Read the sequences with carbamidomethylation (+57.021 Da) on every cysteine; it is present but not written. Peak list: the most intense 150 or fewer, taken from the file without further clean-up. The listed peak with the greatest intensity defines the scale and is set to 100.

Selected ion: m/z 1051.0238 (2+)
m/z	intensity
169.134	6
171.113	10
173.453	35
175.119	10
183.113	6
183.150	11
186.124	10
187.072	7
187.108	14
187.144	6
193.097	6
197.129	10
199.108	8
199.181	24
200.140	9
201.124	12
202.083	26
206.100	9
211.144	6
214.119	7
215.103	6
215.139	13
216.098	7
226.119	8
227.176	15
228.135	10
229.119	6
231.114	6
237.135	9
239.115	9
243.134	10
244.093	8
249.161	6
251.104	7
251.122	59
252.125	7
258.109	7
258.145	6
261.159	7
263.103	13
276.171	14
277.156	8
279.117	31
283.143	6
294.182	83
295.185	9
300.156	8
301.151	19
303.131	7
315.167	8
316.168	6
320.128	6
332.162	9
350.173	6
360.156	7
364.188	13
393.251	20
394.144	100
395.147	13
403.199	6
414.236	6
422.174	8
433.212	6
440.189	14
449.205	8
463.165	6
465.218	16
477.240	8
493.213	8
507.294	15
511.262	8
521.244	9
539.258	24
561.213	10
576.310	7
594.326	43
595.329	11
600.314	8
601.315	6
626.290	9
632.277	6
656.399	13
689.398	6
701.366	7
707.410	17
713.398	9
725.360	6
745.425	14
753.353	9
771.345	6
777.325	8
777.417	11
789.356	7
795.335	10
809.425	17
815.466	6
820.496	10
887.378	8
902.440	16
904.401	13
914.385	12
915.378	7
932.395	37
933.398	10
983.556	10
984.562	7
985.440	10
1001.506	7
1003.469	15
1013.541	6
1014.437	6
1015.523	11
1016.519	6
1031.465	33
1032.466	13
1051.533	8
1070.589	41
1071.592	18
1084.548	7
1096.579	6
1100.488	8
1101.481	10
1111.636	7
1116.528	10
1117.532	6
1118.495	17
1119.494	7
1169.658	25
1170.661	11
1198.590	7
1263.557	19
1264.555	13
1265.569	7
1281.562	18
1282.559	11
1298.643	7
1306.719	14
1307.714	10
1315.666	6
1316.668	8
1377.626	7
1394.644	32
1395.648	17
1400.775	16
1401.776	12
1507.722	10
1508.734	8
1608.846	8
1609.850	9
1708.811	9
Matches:
1. MFDVSNTHVSYLISNVFK (99%)
Calculated monoisotopic mass: 2100.0350 Da | Precursor mass error: -0.9 ppm | Explained intensity: 66%
Assigned peaks:
183.113	int. IS-H2O
186.124	int. NV-CO
187.108	int. VS
199.181	int. LI-CO
201.124	int. IS
202.083	int. SN
214.119	int. NV
215.103	int. DV
216.098	int. NT
227.176	int. LI
237.135	int. HV
239.115	int. TH
251.104	int. SY
251.122	a2
252.125	a2 isotope
263.103	int. FD
276.171	y2-H2O
277.156	y2-NH3
279.117	b2
283.143	int. VSN-H2O
294.182	y2
295.185	y2 isotope
301.151	int. VSN
303.131	int. SNT
315.167	int. ISN
332.162	int. VSY-H2O
350.173	int. VSY
364.188	int. SYL
393.251	y3
394.144	b3
395.147	b3 isotope
414.236	int. ISNV
440.189	int. SNTH
449.205	int. FDVS
465.218	a4
493.213	b4
507.294	y4
576.310	y5-H2O
594.326	y5
595.329	y5 isotope
632.277	b11-H2O++
689.398	y6-H2O
707.410	y6
777.325	b7-H2O
795.335	b7
820.496	y7
904.401	a8
914.385	b8-H2O
932.395	b8
933.398	b8 isotope
983.556	y8
984.562	y8 isotope
1003.469	a9
1014.437	b9-NH3
1031.465	b9
1032.466	b9 isotope
1070.589	y9
1071.592	y9 isotope
1100.488	b10-H2O
1118.495	b10
1119.494	b10 isotope
1169.658	y10
1170.661	y10 isotope
1263.557	b11-H2O
1264.555	b11-H2O isotope
1265.569	b11-H2O 2nd isotope
1281.562	b11
1282.559	b11 isotope
1306.719	y11
1307.714	y11 isotope
1377.626	b12-NH3
1394.644	b12
1395.648	b12 isotope
1507.722	b13
1508.734	b13 isotope
1608.846	y14
1609.850	y14 isotope
1708.811	b15

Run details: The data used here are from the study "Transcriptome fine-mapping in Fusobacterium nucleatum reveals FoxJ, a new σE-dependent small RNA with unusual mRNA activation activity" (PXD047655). The analysed material came from Fusobacterium nucleatum subsp. nucleatum ATCC 23726. Recorded for this sample: strain: ATCC 23726; material: cells; genome: NZ_CP028109.1. Proteolysis was carried out with trypsin. Fragmentation by HCD; spectra measured on Orbitrap Fusion.